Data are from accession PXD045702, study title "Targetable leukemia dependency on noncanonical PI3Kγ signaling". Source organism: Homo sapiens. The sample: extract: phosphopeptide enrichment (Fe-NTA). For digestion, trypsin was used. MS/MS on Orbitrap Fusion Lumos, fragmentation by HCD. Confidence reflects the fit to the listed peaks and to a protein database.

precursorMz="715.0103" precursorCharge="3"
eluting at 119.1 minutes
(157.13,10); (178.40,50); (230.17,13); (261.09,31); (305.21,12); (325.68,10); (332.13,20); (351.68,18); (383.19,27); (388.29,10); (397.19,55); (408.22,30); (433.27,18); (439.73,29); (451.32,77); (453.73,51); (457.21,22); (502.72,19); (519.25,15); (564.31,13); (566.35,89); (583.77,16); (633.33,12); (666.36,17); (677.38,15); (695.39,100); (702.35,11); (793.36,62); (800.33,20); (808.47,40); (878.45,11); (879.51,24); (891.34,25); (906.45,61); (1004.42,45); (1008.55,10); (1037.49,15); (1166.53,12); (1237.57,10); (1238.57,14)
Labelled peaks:
| m/z | ion |
|---|---|
| 451.32 | y1+ +K[+304.2071] |
| 566.35 | y2+ +D |
| 695.39 | y3+ +E |
| 808.47 | y4+ +L |
| 879.51 | y5+ +A |
| 1008.55 | y6+ +E |
| 433.27 | b1+ +[+304.2071]-Q |
| 564.31 | b2+ +M |
| 891.34 | b4+ +S[+79.9663]C[+57.0215] |
| 1004.42 | b5+ +L |
| 677.38 | y3-H2O+ |
| 633.33 | b3-H3PO4+ |
| 793.36 | b4-H3PO4+ |
| 906.45 | b5-H3PO4+ |
| 1037.49 | b6-H3PO4+ |
| 1166.53 | b7-H3PO4+ |
| 1237.57 | b8-H3PO4+ |
| 261.09 | internal-ME |
| 332.13 | internal-MEA |
| 305.21 | cleaved tag |
| 1238.57 | b8-H3PO4+ 13C |
Best match: [+304.2071]-QMS[+79.9663]C[+57.0215]LMEALEDK[+304.2071]
Certainty: very strong, 99%
Modified residues: a TMTpro tag on the N-terminus, phosphorylation on S3, carbamidomethylation on C4 and a TMTpro tag on K12
Molecular formula: C74[13C]14H150N17[15N]4O31PS3
Monoisotopic mass: 2142.0057 Da
Matched intensity: 62%
Precursor neutral mass: 2142.009 Da
Residues the ladder does not order: S3-C4